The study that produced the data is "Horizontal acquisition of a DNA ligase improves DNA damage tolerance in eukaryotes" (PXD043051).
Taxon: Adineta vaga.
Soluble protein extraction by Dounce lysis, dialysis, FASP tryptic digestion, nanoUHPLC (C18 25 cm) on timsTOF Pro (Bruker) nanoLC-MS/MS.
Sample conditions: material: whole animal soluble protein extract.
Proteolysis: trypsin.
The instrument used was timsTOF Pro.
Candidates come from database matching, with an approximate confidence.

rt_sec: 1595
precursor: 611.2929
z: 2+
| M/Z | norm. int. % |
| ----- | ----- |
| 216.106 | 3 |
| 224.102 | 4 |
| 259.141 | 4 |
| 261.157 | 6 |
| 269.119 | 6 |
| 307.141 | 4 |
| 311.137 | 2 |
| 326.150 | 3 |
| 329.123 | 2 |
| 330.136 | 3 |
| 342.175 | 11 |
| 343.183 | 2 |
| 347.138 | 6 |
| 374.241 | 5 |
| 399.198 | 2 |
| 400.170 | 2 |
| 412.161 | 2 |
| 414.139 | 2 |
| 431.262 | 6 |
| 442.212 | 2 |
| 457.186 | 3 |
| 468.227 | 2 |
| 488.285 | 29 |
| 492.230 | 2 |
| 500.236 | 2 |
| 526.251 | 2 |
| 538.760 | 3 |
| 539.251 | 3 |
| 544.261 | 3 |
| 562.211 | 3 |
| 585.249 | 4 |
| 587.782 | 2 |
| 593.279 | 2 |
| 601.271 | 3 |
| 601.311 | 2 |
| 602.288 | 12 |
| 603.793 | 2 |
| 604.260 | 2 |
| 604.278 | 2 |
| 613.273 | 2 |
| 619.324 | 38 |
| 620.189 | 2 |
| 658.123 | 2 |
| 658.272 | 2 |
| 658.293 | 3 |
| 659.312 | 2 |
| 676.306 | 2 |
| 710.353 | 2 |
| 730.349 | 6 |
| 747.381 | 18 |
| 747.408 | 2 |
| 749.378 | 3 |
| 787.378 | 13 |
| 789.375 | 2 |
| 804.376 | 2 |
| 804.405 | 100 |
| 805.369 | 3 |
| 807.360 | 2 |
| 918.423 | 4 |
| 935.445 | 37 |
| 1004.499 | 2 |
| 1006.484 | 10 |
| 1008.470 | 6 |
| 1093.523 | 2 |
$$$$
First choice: AGSAMGQMGGLGGK
Certainty: secure, 99%
Modified residues: none
Molecular formula: C48H84N16O17S2
Calculated monoisotopic mass: 1220.5642 Da
Precursor mass error: +5.8 ppm
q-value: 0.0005
Measured neutral mass: 1220.571 Da
Residues the ladder does not order: A1-G2, G12-K14
Matched peaks: y3 261.157, y4 374.241, y5 431.262, y6 488.285, y7 619.324, y8 747.381, y9 804.405, y10 935.445, y10++ 468.227, y11 1006.484, y12 1093.523, y8-NH3 730.349, y9-NH3 787.378, y10-NH3 918.423, b5-H2O 400.170, b6-H2O 457.186, b7-H2O 585.249, parent-H2O++ 602.288, GSAM internal 347.138